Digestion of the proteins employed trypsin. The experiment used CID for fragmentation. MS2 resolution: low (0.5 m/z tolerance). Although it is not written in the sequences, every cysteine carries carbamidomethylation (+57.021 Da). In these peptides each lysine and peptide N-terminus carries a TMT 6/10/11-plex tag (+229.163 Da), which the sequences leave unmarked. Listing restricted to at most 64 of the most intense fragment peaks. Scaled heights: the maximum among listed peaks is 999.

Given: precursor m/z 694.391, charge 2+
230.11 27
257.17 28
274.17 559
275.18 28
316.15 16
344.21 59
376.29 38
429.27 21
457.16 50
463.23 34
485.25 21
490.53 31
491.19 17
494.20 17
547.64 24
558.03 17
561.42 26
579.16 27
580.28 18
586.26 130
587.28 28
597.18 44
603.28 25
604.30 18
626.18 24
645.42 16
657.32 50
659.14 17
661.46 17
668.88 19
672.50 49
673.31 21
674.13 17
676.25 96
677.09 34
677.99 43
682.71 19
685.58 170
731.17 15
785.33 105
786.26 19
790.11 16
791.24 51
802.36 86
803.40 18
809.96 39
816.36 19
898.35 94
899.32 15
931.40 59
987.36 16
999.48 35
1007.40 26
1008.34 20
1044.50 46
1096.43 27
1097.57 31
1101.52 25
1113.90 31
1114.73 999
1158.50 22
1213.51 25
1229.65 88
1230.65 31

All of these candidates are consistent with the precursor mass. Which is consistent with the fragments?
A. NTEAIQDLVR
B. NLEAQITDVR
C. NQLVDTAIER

B fits best. How many b and y ions does each candidate match? 7 for A, 16 for B and 4 for C.

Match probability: 0.99
Peak annotations:
257.17	y2-NH3
274.17	y2
316.15	a1
344.21	b1
429.27	a2
586.26	b3
587.28	b3 M+1
603.28	y5
657.32	b4
685.58	p-H2O^2
785.33	b5
786.26	b5 M+1
802.36	y7
803.40	y7 M+1
898.35	b6
899.32	b6 M+1
931.40	y8
999.48	b7
1044.50	y9
1096.43	b8-H2O
1097.57	b8-NH3
1114.73	b8
1213.51	b9